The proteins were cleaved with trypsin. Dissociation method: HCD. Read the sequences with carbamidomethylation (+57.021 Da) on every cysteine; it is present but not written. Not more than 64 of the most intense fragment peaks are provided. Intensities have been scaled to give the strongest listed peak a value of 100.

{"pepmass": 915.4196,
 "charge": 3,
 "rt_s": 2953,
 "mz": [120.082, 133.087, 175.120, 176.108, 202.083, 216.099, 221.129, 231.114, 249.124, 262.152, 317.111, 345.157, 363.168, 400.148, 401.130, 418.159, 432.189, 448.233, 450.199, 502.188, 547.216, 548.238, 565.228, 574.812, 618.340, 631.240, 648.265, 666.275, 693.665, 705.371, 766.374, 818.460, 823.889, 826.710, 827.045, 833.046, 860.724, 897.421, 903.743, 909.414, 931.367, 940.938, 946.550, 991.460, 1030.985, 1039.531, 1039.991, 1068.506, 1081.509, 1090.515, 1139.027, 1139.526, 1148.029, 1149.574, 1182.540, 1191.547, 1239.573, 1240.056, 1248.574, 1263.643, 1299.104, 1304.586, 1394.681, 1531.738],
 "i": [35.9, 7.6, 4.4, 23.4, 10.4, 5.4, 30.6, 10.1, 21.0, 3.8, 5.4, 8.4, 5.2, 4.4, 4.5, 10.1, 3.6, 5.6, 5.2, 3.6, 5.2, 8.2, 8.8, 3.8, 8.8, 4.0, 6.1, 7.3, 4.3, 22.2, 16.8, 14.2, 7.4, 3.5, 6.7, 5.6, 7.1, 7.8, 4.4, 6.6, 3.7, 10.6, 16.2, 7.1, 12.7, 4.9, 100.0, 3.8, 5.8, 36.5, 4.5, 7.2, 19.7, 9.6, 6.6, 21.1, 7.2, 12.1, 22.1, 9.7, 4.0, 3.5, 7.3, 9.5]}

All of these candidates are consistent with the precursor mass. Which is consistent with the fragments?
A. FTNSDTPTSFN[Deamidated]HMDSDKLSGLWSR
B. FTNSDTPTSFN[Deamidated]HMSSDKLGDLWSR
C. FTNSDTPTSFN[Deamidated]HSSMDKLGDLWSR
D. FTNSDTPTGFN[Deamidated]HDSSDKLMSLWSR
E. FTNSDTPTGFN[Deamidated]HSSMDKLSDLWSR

A. Matches (b and y ions) = 26 for A, 22 for B, 21 for C, 16 for D and 16 for E.

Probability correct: 0.99
What each peak is: {"1039.991": "y18++", "1090.515": "y19++", "120.082": "F immonium", "221.129": "a2+", "705.371": "y6+", "1248.574": "y22++", "1191.547": "y21++", "249.124": "b2+", "1148.029": "y20++", "766.374": "y13++", "946.550": "y8+", "818.460": "y7+", "1030.985": "y18-H2O++", "1240.056": "y22-NH3++", "940.938": "y16++", "202.083": "int(NS)", "231.114": "b2-H2O+", "418.159": "int(TNSD)", "1263.643": "y11+", "1531.738": "y13+", "565.228": "b5+", "618.340": "y5+", "345.157": "b3-H2O+", "548.238": "int(PTSFN[Deamidated])", "897.421": "y15++", "823.889": "y14++", "1394.681": "y12+", "666.275": "b6+", "1139.526": "y20-NH3++", "991.460": "y17++", "909.414": "parent-H2O+++", "1182.540": "y21-H2O++", "648.265": "b6-H2O+", "1081.509": "y19-H2O++", "448.233": "y3+", "216.099": "int(TN)", "317.111": "int(NSD)", "450.199": "b4+", "547.216": "b5-H2O+", "363.168": "b3+", "1139.027": "y20-H2O++", "175.120": "y1+", "262.152": "y2+", "574.812": "y10++", "432.189": "b4-H2O+"}